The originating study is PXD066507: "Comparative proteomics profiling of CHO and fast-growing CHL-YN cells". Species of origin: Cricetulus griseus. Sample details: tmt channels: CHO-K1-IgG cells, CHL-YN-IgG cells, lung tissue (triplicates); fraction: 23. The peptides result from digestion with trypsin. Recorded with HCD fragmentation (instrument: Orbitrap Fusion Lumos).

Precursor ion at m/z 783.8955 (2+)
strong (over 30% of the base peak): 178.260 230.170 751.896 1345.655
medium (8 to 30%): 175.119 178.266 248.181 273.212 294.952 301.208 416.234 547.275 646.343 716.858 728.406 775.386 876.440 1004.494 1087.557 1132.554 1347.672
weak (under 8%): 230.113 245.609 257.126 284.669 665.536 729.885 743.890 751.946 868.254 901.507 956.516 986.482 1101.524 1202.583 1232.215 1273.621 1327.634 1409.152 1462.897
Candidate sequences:
1. (+229.16)-ADMVETQQLM(+15.99)R (confidence 99%)
PTMs: a TMT 6/10/11-plex tag on the N-terminus and oxidation on M10 | Calculated monoisotopic mass: 1565.7745 Da | Error: +1.3 ppm | Matched intensity: 51% | Cleavages seen: 9 of 10 | From protein: EH domain-containing protein 2 isoform X2 (LOC100764187, A0A8C2QKU1) | Residues: 221-231 | Precursor neutral mass: 1565.776 Da
Peaks accounted for: 175.119: y1 +R, 301.208: b1 +(+229.16)-A, 416.234: b2 +D, 547.275: b3 +M, 646.343: b4 +V, 775.386: b5 +E, 876.440: b6 +T, 1004.494: b7 +Q, 1132.554: b8 +Q, 728.406: y6-64, 956.516: y8-64, 1087.557: y9-64, 1202.583: y10-64, 986.482: b7-18, 273.212: a1, 751.896: prec-64^2, 230.170: cleaved tag